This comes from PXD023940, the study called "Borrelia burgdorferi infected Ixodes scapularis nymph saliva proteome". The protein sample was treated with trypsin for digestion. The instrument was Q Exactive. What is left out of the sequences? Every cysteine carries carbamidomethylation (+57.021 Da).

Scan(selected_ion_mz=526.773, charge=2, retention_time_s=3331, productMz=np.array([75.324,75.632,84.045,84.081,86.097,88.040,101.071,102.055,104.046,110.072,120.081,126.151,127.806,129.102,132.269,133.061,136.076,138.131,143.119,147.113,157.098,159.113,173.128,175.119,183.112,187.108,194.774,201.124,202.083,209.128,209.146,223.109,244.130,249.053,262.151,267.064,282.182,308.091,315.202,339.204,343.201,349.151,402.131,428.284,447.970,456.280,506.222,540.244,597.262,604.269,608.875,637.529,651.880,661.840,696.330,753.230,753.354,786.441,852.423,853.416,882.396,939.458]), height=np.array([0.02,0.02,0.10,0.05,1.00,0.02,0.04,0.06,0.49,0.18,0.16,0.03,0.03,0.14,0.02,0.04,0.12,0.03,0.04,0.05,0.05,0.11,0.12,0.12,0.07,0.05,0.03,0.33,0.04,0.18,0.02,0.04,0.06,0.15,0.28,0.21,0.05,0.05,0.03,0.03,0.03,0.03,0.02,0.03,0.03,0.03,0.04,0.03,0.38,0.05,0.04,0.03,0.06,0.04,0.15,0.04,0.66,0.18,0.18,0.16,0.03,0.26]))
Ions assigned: 175.119: y1 +R, 262.151: y2 +S, 540.244: y4 +YD, 597.262: y5 +G, 696.330: y6 +V, 753.354: y7 +G, 852.423: y8 +V, 939.458: y9 +S, 201.124: b2 +IS, 456.280: b5 +VGV, 183.112: b2-H2O, 282.182: b3-H2O, 339.204: b4-H2O, 173.128: a2, 428.284: a5, 129.102: int. VG-CO, 157.098: int. VG, 159.113: int. SV-CO, 187.108: int. SV, 244.130: int. SVG, 86.097: L/I immonium, 88.040: D immonium, 136.076: Y immonium
Putative peptide: ISVGVGYDSR
Chance of being right: 99%
Alternative assignments: -
Chemical formula: C45H73N13O16; Theoretical neutral mass: 1051.5298 Da; Intensity explained: 60%; Bonds covered: 8 of 9; Residues whose order the peaks leave open: Y7-D8